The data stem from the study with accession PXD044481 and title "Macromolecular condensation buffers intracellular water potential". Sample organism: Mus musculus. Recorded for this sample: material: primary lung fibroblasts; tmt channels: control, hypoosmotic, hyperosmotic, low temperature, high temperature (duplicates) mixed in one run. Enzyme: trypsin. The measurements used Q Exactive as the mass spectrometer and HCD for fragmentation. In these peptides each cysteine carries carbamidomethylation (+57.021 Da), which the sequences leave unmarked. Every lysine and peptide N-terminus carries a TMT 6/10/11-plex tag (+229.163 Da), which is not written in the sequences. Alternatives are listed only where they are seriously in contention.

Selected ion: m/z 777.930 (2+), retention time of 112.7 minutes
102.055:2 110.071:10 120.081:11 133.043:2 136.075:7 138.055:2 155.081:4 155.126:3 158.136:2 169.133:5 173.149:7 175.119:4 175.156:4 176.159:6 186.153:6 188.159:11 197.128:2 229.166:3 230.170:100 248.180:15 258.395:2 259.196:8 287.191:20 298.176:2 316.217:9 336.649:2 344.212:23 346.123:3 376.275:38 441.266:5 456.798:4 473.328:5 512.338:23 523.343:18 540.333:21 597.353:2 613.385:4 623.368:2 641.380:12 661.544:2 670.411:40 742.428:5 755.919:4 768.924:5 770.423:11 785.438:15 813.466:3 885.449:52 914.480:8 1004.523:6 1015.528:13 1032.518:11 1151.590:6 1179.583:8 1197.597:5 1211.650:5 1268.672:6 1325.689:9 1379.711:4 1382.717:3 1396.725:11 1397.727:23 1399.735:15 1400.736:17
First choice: GGPVTEDFFK (99%)
Modified residues: only the fixed ones; Elemental formula: C67[13C]8H113N13[15N]2O20; Backbone bonds with an ion: 9 of 9; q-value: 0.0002; Species: Mus musculus; Precursor neutral mass: 1553.845 Da; Order taken from the database: none
Fragment assignments: 102.06 imm(E), 120.08 imm(F), 155.08 internal-GP, 169.13 internal-PV-CO, 197.13 internal-PV, 230.17 whole tag, 259.20 a(1), 287.19 b(1), 298.18 internal-PVT, 316.22 a(2), 344.21 b(2), 346.12 internal-TED, 376.28 y(1), 441.27 b(3), 512.34 a(4), 523.34 y(2), 540.33 b(4), 613.39 a(5), 623.37 b(5)-H2O, 641.38 b(5), 670.41 y(3), 742.43 a(6), 768.92 parent-H2O++, 770.42 b(6), 785.44 y(4), 885.45 b(7), 914.48 y(5), 1004.52 a(8), 1015.53 y(6), 1032.52 b(8), 1151.59 a(9), 1179.58 b(9), 1211.65 y(8), 1268.67 y(9)